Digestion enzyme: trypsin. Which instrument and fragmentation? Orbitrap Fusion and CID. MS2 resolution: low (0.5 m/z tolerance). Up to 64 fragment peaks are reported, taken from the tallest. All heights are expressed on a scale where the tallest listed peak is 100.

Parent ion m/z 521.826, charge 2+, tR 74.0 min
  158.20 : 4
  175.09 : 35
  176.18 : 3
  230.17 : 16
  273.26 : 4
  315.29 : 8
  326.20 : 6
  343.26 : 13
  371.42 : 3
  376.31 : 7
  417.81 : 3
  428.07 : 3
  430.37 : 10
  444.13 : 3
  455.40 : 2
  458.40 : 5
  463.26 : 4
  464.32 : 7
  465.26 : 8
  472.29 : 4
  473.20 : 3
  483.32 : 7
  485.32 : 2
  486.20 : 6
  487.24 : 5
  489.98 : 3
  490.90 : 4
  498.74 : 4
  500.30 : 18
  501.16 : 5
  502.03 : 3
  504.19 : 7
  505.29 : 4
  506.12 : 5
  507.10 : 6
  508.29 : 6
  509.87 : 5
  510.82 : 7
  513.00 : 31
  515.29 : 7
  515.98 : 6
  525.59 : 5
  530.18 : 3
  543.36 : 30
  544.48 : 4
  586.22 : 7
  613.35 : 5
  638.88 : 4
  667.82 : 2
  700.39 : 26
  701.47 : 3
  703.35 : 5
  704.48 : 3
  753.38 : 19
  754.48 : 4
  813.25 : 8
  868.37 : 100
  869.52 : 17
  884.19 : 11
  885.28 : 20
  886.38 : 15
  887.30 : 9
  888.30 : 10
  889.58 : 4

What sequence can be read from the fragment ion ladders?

Precursor (2+) at m/z 521.826: neutral mass 1041.637 Da.

y fragments, read from the C-terminus, starting with one water and one proton (19.018):
y1 175.09: +156.07 = R
y(n) 500.30: +325.21 = residues left unassigned
y(n) 613.35: +113.05 = L/I
y(n) 700.39: +87.04 = S
Going from the last y ion to the whole peptide (MH+): 342.25 = L/I with the terminal +229.16

Start at 1.007 (a proton) and follow the b series from the N-terminus:
b1 343.26: +342.25 = L/I with the terminal +229.16
b2 430.37: +87.11 = S
b3 543.36: +112.99 = L/I
b5 753.38: +210.02 = a gap that may be L/I + P (this step gives no order)
b6 868.37: +114.99 = D
Last b ion to MH+ minus water: 156.26 = R

That gives [TMT6plex]-LSL{210.02}DR; these steps do not settle the rest. Read L as L or I.

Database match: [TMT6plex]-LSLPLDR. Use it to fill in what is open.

210.02: PL, 210.137 by calculation
Total: 1041.639 Da calculated, 1041.637 Da from the precursor.

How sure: high
Peak annotations: 175.09 y1 | 315.29 a1 | 343.26 b1 | 430.37 b2 | 483.32 y4-NH3 | 500.30 y4 | 501.16 y4 iso1 | 513.00 prec-H2O^2+ | 515.29 a3 | 543.36 b3 | 544.48 b3 iso1 | 613.35 y5 | 700.39 y6 | 701.47 y6 iso1 | 753.38 b5 | 754.48 b5 iso1 | 868.37 b6 | 869.52 b6 iso1